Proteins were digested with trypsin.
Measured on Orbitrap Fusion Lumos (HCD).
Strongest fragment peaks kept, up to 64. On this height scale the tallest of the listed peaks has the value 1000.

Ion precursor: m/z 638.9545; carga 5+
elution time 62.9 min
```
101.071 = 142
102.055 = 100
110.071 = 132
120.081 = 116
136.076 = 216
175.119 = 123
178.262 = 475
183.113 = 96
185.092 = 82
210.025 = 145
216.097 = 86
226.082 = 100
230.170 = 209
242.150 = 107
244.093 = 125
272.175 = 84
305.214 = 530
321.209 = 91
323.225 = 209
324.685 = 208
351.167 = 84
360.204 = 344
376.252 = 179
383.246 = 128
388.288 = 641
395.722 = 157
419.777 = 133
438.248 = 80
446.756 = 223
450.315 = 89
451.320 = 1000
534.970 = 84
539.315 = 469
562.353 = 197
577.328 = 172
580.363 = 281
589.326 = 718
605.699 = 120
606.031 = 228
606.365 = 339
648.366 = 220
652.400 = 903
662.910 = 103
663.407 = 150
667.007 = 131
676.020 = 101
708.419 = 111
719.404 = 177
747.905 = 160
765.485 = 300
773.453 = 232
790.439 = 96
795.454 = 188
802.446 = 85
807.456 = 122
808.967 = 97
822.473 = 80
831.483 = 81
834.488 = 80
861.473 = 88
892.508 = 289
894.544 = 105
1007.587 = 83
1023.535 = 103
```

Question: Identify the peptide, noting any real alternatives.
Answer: [TMTpro]-AYLLQNLNEEGSTEK[TMTpro]PSQEK[TMTpro]
ID confidence: 0.99
Not ruled out: none in contention

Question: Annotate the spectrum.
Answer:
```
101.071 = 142 imm Q
102.055 = 100 imm E
110.071 = 132 unknown
120.081 = 116 unknown
136.076 = 216 imm Y
175.119 = 123 unknown
178.262 = 475 unknown
183.113 = 96 unknown
185.092 = 82 unknown
210.025 = 145 unknown
216.097 = 86 unknown
226.082 = 100 unknown
230.170 = 209 unknown
242.150 = 107 unknown
244.093 = 125 unknown
272.175 = 84 unknown
305.214 = 530 intact tag
321.209 = 91 unknown
323.225 = 209 unknown
324.685 = 208 unknown
351.167 = 84 unknown
360.204 = 344 unknown
376.252 = 179 b(1)
383.246 = 128 unknown
388.288 = 641 unknown
395.722 = 157 unknown
419.777 = 133 unknown
438.248 = 80 y(5)-NH3++
446.756 = 223 y(5)++
450.315 = 89 unknown
451.320 = 1000 y(1)
534.970 = 84 unknown
539.315 = 469 b(2)
562.353 = 197 y(2)-H2O
577.328 = 172 unknown
580.363 = 281 y(2)
589.326 = 718 unknown
605.699 = 120 unknown
606.031 = 228 unknown
606.365 = 339 unknown
648.366 = 220 unknown
652.400 = 903 b(3)
662.910 = 103 y(6)++
663.407 = 150 y(6)++ 13C
667.007 = 131 unknown
676.020 = 101 unknown
708.419 = 111 y(3)
719.404 = 177 unknown
747.905 = 160 unknown
765.485 = 300 b(4)
773.453 = 232 unknown
790.439 = 96 unknown
795.454 = 188 y(4)
802.446 = 85 unknown
807.456 = 122 unknown
808.967 = 97 unknown
822.473 = 80 unknown
831.483 = 81 unknown
834.488 = 80 unknown
861.473 = 88 unknown
892.508 = 289 y(5)
894.544 = 105 unknown
1007.587 = 83 b(6)
1023.535 = 103 unknown
```